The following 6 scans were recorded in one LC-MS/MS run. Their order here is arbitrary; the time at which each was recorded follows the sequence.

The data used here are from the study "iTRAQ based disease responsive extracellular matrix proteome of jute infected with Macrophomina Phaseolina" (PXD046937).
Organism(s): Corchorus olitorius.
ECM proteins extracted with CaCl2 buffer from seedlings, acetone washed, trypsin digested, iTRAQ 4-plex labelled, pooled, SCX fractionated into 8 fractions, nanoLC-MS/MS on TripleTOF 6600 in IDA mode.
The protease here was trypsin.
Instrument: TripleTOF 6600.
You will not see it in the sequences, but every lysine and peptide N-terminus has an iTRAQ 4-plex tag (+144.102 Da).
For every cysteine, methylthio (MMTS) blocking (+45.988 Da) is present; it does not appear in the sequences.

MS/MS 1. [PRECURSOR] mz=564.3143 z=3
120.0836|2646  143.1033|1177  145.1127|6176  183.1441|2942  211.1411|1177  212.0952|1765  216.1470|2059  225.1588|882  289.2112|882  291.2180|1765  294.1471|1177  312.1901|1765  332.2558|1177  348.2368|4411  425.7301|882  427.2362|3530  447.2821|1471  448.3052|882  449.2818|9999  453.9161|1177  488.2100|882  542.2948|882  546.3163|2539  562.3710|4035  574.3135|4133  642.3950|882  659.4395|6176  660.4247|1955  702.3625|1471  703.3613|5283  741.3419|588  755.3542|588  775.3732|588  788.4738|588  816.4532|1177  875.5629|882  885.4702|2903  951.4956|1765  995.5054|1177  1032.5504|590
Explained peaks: y1 291.2180, y2 348.2368, y3 449.2818, y4 562.3710, y6 788.4738, b1 216.1470, b3 427.2362, b4 574.3135, b5 703.3613, b6 816.4532, y5-NH3 642.3950, b7-H2O 885.4702, a4 546.3163, imm. F 120.0836
Possible identities:
1. APNFELSEPLTGK, probability 99%
RT: 22.8 min

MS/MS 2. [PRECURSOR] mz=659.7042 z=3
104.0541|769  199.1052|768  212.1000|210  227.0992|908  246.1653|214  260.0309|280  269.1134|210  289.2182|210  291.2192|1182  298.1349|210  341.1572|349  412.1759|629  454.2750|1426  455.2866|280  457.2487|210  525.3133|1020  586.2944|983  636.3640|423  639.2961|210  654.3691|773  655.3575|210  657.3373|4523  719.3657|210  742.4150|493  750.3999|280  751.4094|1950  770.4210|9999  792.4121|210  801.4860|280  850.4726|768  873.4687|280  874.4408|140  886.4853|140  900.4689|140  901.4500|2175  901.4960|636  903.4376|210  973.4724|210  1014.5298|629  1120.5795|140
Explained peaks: y1 291.2192, y2 454.2750, y3 525.3133, y4 654.3691, y5 751.4094, y6 850.4726, b3 457.2487, b4 586.2944, b5 657.3373, b6 770.4210, b7 901.4500, b8 1014.5298, a6 742.4150, imm. M 104.0541
Possible identities:
1. TPNEALMILVPEAYK, probability 99%
RT: 44.3 min

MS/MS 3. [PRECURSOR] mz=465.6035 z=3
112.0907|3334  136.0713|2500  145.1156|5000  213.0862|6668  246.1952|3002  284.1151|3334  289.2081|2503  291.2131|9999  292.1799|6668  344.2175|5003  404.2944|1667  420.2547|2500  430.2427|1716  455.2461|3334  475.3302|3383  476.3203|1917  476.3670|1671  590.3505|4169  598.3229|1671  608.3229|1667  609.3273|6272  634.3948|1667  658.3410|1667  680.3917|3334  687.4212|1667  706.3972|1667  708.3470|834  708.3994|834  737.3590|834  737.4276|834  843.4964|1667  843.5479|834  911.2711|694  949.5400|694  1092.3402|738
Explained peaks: y1 291.2131, y2 404.2944, y3 475.3302, y5 687.4212, y5++ 344.2175, y7 843.4964, b1 292.1799, b2 455.2461, b4 609.3273, b5 708.3994, a5 680.3917
Possible identities:
1. FYPGVPDALK, probability 99%
RT: 22.6 min

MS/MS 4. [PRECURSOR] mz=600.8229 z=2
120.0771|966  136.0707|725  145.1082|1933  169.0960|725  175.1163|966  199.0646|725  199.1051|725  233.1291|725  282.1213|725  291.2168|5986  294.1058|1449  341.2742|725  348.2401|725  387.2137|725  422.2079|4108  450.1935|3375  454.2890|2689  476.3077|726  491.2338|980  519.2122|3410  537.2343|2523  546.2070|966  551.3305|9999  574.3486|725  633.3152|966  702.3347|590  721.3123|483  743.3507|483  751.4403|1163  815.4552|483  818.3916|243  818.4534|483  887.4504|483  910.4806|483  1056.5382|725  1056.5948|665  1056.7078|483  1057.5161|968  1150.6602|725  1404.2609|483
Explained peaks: y1 291.2168, y3 551.3305, y5 751.4403, b1 294.1058, b3 450.1935, b4 537.2343, b4-H2O 519.2122, a3 422.2079, whole tag 145.1082
Possible identities:
1. CGVSIPYK, probability 95%
RT: 19.1 min

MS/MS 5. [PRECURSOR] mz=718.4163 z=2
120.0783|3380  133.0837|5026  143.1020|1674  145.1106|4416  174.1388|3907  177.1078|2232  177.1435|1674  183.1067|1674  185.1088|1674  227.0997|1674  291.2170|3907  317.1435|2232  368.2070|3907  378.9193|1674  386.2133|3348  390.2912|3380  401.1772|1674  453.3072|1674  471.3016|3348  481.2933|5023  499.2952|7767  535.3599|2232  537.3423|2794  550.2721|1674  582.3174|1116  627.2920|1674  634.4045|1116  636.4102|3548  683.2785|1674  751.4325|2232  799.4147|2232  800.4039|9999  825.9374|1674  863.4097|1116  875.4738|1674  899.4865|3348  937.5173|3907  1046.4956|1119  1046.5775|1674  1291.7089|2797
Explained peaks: y1 291.2170, y3 537.3423, y4 636.4102, y5 751.4325, y6 937.5173, b3 386.2133, b4 499.2952, b6 800.4039, b7 899.4865, b3-H2O 368.2070, b4-H2O 481.2933, a1 174.1388, a4 471.3016, internal WDV 401.1772, imm. F 120.0783
Possible identities:
1. GPSIWDVFVK, probability 99%
RT: 45.4 min

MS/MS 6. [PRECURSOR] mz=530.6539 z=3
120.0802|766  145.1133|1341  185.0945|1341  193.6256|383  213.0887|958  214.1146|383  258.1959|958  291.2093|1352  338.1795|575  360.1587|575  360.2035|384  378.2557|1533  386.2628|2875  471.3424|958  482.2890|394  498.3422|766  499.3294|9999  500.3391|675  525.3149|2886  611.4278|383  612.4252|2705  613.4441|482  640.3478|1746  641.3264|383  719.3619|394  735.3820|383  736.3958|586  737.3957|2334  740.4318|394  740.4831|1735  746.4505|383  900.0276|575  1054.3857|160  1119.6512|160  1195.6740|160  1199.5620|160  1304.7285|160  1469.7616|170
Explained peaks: y1 291.2093, y3 525.3149, y4 640.3478, y5 737.3957, b1 258.1959, b3 499.3294, b4 612.4252, b5 740.4831, b9-NH3 1195.6740, a3 471.3424, internal PD-CO 185.0945, internal PD 213.0887, internal PDF 360.1587, imm. F 120.0802
Possible identities:
1. IQLLQLPDFSK, probability 99%
RT: 43.0 min